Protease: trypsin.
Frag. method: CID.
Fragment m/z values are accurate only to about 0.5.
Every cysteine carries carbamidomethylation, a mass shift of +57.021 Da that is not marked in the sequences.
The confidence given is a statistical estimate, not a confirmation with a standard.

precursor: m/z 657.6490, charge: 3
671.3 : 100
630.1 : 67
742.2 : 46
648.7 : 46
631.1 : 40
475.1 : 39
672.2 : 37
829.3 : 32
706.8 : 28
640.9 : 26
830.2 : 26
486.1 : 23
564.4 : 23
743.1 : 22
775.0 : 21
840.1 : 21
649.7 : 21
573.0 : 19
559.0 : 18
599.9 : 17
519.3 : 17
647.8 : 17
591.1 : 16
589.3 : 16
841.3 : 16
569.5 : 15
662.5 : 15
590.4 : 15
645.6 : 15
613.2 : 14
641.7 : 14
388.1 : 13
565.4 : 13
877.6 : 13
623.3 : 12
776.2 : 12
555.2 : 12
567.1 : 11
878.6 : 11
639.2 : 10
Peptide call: AAEESAAPPAATEGEASAAAAK - 60%
Neutral mass: 1969.925 Da
Fragment assignments: b6 (559.0), y7 (589.3), b7 (630.1), y15²⁺ (671.3), y16²⁺ (706.8), y17²⁺ (742.2)